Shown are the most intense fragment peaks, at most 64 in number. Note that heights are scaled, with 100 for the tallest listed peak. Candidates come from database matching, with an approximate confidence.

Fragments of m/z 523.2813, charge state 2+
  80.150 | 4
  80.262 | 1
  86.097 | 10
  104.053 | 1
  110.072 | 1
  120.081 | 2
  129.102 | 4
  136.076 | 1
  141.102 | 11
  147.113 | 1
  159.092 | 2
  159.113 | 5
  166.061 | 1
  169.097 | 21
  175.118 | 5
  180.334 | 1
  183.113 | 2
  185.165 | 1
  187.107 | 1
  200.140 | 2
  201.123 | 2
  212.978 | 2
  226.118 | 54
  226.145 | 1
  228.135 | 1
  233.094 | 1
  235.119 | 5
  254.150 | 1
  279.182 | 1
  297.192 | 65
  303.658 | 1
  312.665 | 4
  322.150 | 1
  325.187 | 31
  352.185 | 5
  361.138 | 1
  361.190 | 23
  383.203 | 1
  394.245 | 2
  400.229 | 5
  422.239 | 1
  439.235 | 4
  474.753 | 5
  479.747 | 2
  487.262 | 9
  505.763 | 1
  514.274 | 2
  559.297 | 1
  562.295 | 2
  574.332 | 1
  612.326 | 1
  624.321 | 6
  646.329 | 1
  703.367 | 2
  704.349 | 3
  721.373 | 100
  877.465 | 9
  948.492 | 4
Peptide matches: {"PAGVPHSPQR": "99%"}
PTMs: none
Calculated monoisotopic mass: 1044.5465 Da
Error: +1.5 ppm
Backbone bonds with an ion: 8 of 9
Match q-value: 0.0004
Labelled peaks:
ion	m/z
imm H	110.072
a2	141.102
b2	169.097
y1	175.118
b3	226.118
internal-AGV	228.135
internal-PH	235.119
internal-GVP	254.150
a4	297.192
y5-H2O++	303.658
y5++	312.665
internal-PHS	322.150
b4	325.187
y6-H2O++	352.185
y6++	361.190
y3-NH3	383.203
a5	394.245
y3	400.229
b5	422.239
y8++	439.235
y9++	474.753
y4	487.262
p-H2O++	514.274
b6	559.297
y5	624.321
b7	646.329
y6-H2O	703.367
y6-NH3	704.349
y6	721.373
y8	877.465
y9	948.492

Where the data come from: Source species: Bos taurus. Conditions of this sample: strain: German Holstein; material: kidney cortex and medulla; medium: total mixed ration, 15% crude protein. Digestion enzyme: trypsin. The measurements were made on Q Exactive HF.